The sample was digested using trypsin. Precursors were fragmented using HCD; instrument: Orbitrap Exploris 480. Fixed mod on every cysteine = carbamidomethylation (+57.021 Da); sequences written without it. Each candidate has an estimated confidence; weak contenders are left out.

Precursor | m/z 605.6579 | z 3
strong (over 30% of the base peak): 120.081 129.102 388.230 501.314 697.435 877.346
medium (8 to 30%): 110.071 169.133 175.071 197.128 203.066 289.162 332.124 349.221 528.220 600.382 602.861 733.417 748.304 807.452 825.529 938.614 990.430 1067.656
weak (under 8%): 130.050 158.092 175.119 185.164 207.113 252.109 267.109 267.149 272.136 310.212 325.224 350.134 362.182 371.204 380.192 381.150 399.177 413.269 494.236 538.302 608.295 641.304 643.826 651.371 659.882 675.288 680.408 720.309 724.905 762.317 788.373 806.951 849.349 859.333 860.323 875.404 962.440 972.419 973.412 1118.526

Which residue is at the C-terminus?
Arginine, written R.

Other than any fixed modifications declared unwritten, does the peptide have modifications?
No modifications to list.

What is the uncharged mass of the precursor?
From (m/z − 1.00728) × 3 we get 1813.952 Da.

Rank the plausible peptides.
  DSFFNHEIKPVIVGGR [0.99]

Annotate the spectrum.
ion	m/z
imm(H)	110.07
imm(F)	120.08
y1-NH3	158.09
internal-PV-CO	169.13
a2	175.07
y1	175.12
internal-PV	197.13
b2	203.07
internal-NH	252.11
internal-HE	267.11
y3-NH3	272.14
y3	289.16
internal-PVI	310.21
internal-KPV	325.22
b3-H2O	332.12
y7(2+)	349.22
b3	350.13
internal-HEI-H2O	362.18
y4-NH3	371.20
internal-HEI	380.19
internal-NHE	381.15
y4	388.23
internal-FNH	399.18
y8(2+)	413.27
internal-NHEI	494.24
y5	501.31
internal-FNHE	528.22
y14(3+)	538.30
y6	600.38
y11(2+)	602.86
b10(2+)	608.30
y12-NH3(2+)	651.37
y12(2+)	659.88
y7-NH3	680.41
y7	697.44
a6	720.31
y13-NH3(2+)	724.91
y13(2+)	733.42
b6	748.30
y14(2+)	806.95
y14(2+) iso1	807.45
y8	825.53
a7	849.35
b7-H2O	859.33
b7-NH3	860.32
b7	877.35
y9	938.61
a8	962.44
b8-H2O	972.42
b8-NH3	973.41
b8	990.43
y10	1067.66
b9	1118.53